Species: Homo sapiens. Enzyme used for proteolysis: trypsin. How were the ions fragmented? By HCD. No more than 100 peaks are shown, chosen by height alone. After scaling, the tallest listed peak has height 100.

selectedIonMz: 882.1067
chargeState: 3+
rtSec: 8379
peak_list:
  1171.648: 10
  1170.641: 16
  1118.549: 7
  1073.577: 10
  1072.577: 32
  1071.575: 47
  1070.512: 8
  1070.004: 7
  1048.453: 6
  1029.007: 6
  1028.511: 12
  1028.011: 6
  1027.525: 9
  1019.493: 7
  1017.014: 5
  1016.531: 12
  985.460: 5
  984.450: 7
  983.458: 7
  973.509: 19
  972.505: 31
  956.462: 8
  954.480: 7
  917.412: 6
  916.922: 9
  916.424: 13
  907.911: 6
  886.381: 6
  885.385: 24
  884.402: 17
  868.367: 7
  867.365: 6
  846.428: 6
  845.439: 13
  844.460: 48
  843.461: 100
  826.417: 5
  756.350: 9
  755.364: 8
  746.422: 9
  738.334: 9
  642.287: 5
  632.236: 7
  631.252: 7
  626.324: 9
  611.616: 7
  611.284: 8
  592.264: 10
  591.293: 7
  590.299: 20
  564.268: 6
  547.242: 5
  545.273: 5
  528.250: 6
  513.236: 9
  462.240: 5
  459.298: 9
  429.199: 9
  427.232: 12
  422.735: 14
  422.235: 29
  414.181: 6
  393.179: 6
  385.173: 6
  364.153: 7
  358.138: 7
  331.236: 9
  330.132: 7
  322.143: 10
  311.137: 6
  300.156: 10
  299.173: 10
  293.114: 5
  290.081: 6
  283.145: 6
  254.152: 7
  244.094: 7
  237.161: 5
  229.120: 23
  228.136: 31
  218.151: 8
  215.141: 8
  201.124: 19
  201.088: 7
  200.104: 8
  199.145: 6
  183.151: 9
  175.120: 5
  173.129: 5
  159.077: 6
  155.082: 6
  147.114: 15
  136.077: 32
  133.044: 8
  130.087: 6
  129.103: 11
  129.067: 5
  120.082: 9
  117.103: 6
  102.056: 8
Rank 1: VQAQYPGVC(cam)IN(deam)NEVVEPSAEQIAK
Certainty: toss-up
Not ruled out: VQAQYPGVC(cam)INN(deam)EVVEPSAEQIAK (toss-up)
Too few site-determining ions to place the modification firmly.
Protein match: Histamine N-methyltransferase (HNMT, P50135) | Residues: 74-97 | Precursor neutral mass: 2643.298 Da
Peaks accounted for for the leading candidate: 102.056 is imm E, 129.103 is y1-H2O, 130.087 is y1-NH3, 133.044 is imm C(cam), 136.077 is imm Y, 147.114 is y1, 155.082 is int PG, 159.077 is int SA, 199.145 is int VV, 200.104 is int QA, 201.088 is int AE, 201.124 is y2-NH3, 218.151 is y2, 228.136 is b2, 229.120 is int IN(deam), 244.094 is int NE, 254.152 is int PGV, 299.173 is b3, 331.236 is y3, 385.173 is int EPSA, 414.181 is int PGVC(cam), 422.235 is y8++, 422.735 is y8++ iso1, 427.232 is b4, 459.298 is y4, 513.236 is int PSAEQ, 590.299 is b5, 826.417 is b8-NH3, 843.461 is y8, 844.460 is y8 iso1, 972.505 is y9, 973.509 is y9 iso1, 1019.493 is y19-NH3++, 1028.011 is y19++, 1028.511 is y19++ iso1, 1029.007 is y19++ iso2, 1071.575 is y10, 1072.577 is y10 iso1, 1073.577 is y10 iso2, 1170.641 is y11, 1171.648 is y11 iso1